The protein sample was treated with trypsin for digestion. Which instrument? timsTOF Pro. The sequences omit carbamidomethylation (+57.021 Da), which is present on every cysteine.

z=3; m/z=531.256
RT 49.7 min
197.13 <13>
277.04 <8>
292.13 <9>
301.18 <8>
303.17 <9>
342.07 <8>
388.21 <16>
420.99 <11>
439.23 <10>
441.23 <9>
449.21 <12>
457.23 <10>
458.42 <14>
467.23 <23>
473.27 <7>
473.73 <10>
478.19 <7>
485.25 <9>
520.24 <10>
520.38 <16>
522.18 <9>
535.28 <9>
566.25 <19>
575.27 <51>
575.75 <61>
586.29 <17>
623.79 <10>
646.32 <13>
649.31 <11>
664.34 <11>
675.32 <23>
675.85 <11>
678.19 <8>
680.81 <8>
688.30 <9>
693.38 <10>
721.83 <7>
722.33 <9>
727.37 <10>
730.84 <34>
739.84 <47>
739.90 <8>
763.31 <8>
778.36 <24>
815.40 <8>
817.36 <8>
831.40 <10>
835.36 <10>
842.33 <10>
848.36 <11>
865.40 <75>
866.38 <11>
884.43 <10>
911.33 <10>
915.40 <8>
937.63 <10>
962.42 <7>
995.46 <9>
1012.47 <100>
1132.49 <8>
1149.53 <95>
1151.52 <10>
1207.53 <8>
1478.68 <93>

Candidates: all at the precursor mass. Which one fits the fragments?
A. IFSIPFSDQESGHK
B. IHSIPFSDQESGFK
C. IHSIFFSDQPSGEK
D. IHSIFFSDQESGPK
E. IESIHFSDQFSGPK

Option E, IESIHFSDQFSGPK.

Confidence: high, 99%
Peak identities:
- FSG internal, 292.13
- y3, 301.18
- y4, 388.21
- FSDQ internal, 478.19
- SIHF internal, 485.25
- b9-H2O²⁺, 520.24
- y5, 535.28
- y10-H2O²⁺, 566.25
- y10²⁺, 575.27
- y6-NH3, 646.32
- y12²⁺, 675.32
- b6, 727.37
- y13-H2O²⁺, 730.84
- y13²⁺, 739.84
- y7, 778.36
- y8-NH3, 848.36
- y8, 865.40
- y9, 1012.47
- y10-NH3, 1132.49
- y10, 1149.53
- y13, 1478.68